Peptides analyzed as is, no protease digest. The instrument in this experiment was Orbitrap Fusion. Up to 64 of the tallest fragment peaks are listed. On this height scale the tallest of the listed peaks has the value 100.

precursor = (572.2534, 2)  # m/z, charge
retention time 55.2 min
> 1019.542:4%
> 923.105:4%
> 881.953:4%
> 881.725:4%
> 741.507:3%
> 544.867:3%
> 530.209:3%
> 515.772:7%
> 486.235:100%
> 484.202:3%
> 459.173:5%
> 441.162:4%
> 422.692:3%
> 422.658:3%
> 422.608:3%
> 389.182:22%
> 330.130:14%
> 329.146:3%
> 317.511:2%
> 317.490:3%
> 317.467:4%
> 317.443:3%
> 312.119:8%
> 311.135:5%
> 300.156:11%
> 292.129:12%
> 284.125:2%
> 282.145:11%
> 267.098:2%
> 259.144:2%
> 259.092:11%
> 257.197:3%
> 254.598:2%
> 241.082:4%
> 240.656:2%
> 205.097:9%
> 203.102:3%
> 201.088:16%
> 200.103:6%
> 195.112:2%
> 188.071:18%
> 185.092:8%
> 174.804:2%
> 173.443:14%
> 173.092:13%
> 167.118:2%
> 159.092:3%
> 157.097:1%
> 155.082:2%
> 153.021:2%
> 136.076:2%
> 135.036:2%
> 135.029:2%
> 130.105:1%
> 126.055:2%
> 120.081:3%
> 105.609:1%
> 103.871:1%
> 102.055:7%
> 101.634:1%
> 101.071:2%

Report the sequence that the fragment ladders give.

With a charge of 2+, the precursor at m/z 572.2534 amounts to 1142.492 Da as a neutral molecule.

The y-ion series, read from the C-terminus, with a start of 19.018 (water plus a proton):
y1 205.097: +186.079 = W
y2 292.129: +87.032 = S
y3 389.182: +97.053 = P
y4 486.235: +97.053 = P
From the final y ion to the whole peptide (MH+): 657.26 = residues left unassigned

b series (read from the N-terminus; start 1.007, a proton):
b2 201.088: +200.081 = perhaps A + E, or C + P (order unknown)
b3 330.130: +129.042 = E
b4 459.173: +129.043 = E
b5 530.209: +71.036 = A

From b 530.209, y 486.235 and the neutral mass: 128.06 = Q

The steps fix (200.081 Da)EEAQPPSW, where a mass stands for residues that they leave open.

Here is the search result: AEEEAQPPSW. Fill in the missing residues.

200.081: AE, 200.080 by calculation
Peptide mass: 1142.488 Da (calculated).

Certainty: 99%
Fragment annotation: {"imm. Q": 101.071, "imm. E": 102.055, "int. PS-CO": 157.097, "imm. W": 159.092, "int. PP-CO": 167.118, "a2": 173.092, "int. PS": 185.092, "int. PP": 195.112, "int. AQ": 200.103, "b2": 201.088, "y1": 205.097, "int. EE-H2O": 241.082, "int. EE": 259.092, "int. PPS": 282.145, "y2": 292.129, "int. EAQ-H2O": 311.135, "b3-H2O": 312.119, "int. EAQ": 329.146, "b3": 330.130, "y3": 389.182, "b4-H2O": 441.162, "b4": 459.173, "y4": 486.235, "b5": 530.209}